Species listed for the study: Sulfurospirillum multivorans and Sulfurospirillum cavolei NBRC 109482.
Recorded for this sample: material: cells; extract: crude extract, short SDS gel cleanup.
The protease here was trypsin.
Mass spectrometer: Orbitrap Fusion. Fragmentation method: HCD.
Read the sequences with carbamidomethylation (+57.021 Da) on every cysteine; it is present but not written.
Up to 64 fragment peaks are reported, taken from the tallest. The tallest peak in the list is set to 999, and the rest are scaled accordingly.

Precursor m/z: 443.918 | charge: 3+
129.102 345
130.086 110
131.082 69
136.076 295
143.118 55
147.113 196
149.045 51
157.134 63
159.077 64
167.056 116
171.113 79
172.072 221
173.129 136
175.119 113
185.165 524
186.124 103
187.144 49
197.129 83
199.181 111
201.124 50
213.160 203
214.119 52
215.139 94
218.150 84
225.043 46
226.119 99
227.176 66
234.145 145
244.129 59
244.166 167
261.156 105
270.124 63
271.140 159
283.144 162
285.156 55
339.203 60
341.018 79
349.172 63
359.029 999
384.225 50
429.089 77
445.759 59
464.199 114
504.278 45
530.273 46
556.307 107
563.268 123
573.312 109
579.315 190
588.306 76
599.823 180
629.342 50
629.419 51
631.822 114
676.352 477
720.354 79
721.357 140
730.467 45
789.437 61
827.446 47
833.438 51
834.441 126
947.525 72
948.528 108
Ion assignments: y1 +K = 147.11, y2 +N = 261.16, y2++ = 131.08, y4 +KD = 504.28, y6 +TD = 720.35, y7 +I = 833.44, b2 +LG = 171.11, b3 +N = 285.16, b4 +V = 384.23, y1-H2O = 129.10, y1-NH3 = 130.09, y2-NH3 = 244.13, y11-H2O++ = 599.82, a2 = 143.12
ID: LGNVLITDKDNK
Estimated confidence: 90%
Mods: none; Elemental formula: C57H100N16O20; Calculated mass: 1328.7300 Da; Bonds covered: 8 of 11; Protein match: Arabinose 5-phosphate isomerase (kdsD, A0AA86AIX9); Position in protein: 228-239; Precursor neutral mass: 1328.732 Da; Order taken from the database: L1-G2, T7-D8, K9-D10